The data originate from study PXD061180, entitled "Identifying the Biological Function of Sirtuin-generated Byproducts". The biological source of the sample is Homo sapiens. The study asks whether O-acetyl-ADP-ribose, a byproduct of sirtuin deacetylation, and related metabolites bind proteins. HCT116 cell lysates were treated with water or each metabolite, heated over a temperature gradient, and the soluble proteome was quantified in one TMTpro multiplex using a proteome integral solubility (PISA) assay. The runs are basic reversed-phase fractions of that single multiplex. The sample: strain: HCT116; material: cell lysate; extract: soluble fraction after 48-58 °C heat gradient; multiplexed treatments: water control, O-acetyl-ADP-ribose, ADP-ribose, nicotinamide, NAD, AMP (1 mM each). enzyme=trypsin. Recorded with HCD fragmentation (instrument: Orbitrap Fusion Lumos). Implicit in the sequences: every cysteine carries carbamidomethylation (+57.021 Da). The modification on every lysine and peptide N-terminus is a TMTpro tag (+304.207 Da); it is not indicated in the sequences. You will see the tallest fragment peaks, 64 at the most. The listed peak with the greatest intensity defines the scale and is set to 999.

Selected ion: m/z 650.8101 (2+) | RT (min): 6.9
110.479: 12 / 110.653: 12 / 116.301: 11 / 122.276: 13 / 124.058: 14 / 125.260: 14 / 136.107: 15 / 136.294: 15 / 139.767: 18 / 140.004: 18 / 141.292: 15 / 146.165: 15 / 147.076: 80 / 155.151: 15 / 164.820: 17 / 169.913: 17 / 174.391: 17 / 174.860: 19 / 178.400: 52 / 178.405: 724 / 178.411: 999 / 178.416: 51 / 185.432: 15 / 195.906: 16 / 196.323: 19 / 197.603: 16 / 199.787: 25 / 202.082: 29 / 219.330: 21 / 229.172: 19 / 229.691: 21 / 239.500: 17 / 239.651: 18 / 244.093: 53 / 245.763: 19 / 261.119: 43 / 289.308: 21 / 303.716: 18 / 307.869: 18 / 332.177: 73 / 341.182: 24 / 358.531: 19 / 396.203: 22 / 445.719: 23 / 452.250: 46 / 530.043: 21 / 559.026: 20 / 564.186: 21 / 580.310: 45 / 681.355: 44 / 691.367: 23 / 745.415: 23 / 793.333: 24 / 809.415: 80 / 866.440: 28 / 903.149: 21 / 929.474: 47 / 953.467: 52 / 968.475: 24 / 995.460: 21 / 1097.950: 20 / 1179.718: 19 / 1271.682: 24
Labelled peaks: 147.076 -> y1+ +Q; 261.119 -> y2+ +N; 452.250 -> b1+ +M(+15.99); 580.310 -> b2+ +Q; 681.355 -> b3+ +T; 809.415 -> b4+ +Q; 866.440 -> b5+ +G; 953.467 -> b6+ +S; 244.093 -> y2-NH3+; 745.415 -> b4-CH4SO+
Peptide: M(+15.99)QTQGSSNQ
Reliability: probable
Monoisotopic mass: 1299.6050 Da
Share of listed intensity explained: 15%
Backbone bonds with an ion: 8 of 8
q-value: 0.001
Order not shown by the fragments: none